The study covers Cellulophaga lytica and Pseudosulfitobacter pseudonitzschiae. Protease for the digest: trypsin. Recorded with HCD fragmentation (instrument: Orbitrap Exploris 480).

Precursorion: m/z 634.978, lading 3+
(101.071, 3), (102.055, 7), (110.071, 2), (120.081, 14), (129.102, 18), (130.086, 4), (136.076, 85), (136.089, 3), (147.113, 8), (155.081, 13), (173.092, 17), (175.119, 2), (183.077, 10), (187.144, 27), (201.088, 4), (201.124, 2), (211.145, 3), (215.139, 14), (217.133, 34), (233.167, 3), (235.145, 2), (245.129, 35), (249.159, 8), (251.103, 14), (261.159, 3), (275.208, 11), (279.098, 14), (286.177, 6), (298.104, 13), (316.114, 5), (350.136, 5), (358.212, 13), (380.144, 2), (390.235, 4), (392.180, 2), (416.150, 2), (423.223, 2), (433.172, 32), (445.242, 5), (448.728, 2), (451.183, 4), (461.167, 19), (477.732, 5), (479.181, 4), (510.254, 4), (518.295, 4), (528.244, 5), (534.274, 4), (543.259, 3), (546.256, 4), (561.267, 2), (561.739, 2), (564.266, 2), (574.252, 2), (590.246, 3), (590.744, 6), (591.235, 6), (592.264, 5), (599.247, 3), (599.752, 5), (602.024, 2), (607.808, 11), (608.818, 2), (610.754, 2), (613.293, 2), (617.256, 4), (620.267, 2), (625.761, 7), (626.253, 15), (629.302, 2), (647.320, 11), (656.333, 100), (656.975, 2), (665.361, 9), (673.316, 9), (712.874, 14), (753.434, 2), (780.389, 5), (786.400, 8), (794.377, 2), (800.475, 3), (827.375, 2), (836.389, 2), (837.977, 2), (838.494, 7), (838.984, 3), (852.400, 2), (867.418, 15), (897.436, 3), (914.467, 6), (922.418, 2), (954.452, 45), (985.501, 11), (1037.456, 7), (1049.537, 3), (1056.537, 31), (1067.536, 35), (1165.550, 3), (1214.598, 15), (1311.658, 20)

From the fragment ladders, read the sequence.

The precursor at m/z 634.978, charge 3+, has a neutral mass of 1901.912 Da.

For the y series, read from the C-terminus and start from water plus a proton (19.018):
y1 147.113: +128.095 = K
y2 275.208: +128.095 = K
y3 390.235: +115.027 = D
y4 518.295: +128.060 = Q
y5 665.361: +147.066 = F
y6 780.389: +115.028 = D
y7 867.418: +87.029 = S
y8 954.452: +87.034 = S
y9 1067.536: +113.084 = L/I
y10 1214.598: +147.062 = F
y11 1311.658: +97.060 = P
Remainder from the last y ion to MH+: 591.26 = residues not identified by this step

b ions: N-terminus first, starting mass one proton (1.007):
b2 201.088: +200.081 = perhaps A + E, or C + P (order unknown)
b3 316.114: +115.026 = D
b4 479.181: +163.067 = Y
b5 592.264: +113.083 = L/I
b7 836.389: +244.125 = perhaps F + P, or L/I + M (order unknown)

The steps fix (200.081 Da)DYLPFLSSDFQDKK, where a mass stands for residues that they leave open. I and L are not distinguished.

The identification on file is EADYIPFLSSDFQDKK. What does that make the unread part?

200.081 Da is EA, whose residues add up to 200.080.
Peptide mass: 1901.905 Da (calculated).

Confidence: 99%
Marked peaks:
y11(2+)	656.33
imm. Y	136.08
y8	954.45
int PF	245.13
y9	1067.54
int PF-CO	217.13
y11	1311.66
b4-H2O	461.17
y1-H2O	129.10
a2	173.09
y10	1214.60
y7	867.42
y12(2+)	712.87
int DY	279.10
int DY-CO	251.10
imm. F	120.08
b3-H2O	298.10
int IPF	358.21
y2	275.21
y10(2+)	607.81
y11-H2O(2+)	647.32
b2-H2O	183.08
y5	665.36
y1	147.11
a1	102.06
b3	316.11
y6	780.39
int ADY	350.14
y8(2+)	477.73
b5	592.26
int PFLS	445.24
a4	451.18
b2	201.09
y1-NH3	130.09
b4	479.18
y4	518.30
y3	390.24
y9(2+)	534.27
int FL-CO	233.17
y9-H2O	1049.54
imm. Q	101.07
int FL	261.16
int IP	211.15
a5	564.27
precursor-NH3(3+)	629.30
b5-H2O	574.25
int LS	201.12
int DYI	392.18
b7	836.39
Likely interfering peptide: TLAAQLYSEFK/2 at m/z 635.84, with b2 215.14, b3 286.18, y3 423.22, y4 510.25, y5 673.32, y6 786.40, y7 914.47, y8 985.50, y9 1056.54